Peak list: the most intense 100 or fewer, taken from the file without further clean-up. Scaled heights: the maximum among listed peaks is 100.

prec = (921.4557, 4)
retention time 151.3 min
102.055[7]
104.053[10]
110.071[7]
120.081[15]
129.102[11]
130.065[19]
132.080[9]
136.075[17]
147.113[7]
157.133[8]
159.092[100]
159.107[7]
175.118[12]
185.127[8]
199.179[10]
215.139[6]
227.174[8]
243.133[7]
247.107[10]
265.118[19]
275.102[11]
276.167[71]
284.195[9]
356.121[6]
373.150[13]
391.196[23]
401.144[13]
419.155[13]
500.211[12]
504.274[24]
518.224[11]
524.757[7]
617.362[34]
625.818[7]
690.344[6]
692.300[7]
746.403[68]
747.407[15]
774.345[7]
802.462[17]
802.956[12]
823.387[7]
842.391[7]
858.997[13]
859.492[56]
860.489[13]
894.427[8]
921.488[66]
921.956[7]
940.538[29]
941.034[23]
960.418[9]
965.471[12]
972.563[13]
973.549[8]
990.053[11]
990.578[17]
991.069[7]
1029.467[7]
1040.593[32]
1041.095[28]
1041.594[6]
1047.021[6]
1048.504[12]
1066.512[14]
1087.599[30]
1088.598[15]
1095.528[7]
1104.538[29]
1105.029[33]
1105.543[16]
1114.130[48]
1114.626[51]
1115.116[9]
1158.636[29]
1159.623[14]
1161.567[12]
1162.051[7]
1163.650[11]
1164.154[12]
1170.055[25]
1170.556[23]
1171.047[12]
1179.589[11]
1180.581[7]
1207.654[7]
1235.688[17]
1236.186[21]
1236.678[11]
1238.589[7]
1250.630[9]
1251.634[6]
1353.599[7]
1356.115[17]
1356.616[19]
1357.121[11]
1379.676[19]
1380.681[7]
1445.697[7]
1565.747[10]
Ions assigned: imm W (159.092); y2 (276.167); y6 (746.403); y7 (859.492); y5 (617.362); y9 (1087.599); b21^2+ (1104.538); y10 (1158.636); b22^2+ (1170.055); y4 (504.274); y3 (391.196); b22^2+ 13C (1170.556); b14 (1379.676); b25^2+ 13C (1356.616); b25^2+ (1356.115); y9 13C (1088.598); y6 13C (747.407); b11 (1066.512); internal WAD (373.150); y7 13C (860.489); y8 (972.563); b12-H2O (1161.567); b11-H2O (1048.504); y1 (175.118); b10 (965.471); b12 (1179.589); b25^2+ 13C2 (1357.121); imm M (104.053); a2 (199.179); b15 (1565.747); b13 (1250.630); b2 (227.174); b9 (894.427); internal IA (185.127); internal IA-CO (157.133); b11-H2O^2+ (524.757); internal LE (243.133); imm H (110.071); b13^2+ (625.818); b23^3+ (842.391); b8 (823.387); b14 13C (1380.681); imm E (102.055); b21-H2O^2+ (1095.528); b20^2+ (1047.021); b13 13C (1251.634); b14^2+ (690.344); internal TI (215.139)
First choice: LIDAGHSEAATIAEWKDGLNDMWADLLELIDTR - 99%
Modified residues: none
Elemental formula: C162H252N42O54S
Share of listed intensity explained: 53%
Backbone bonds with an ion: 22 of 32
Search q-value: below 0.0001
From protein: Spectrin beta chain, erythrocytic (Sptb, P15508)
Species: Mus musculus
Observed mass: 3681.794 Da

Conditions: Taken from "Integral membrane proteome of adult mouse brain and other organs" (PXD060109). Sample origin: Mus musculus. Recorded for this sample: genotype: wild type; material: lung; extract: integral membrane fraction (carbonate-extracted); time: adult. For digestion, trypsin was used.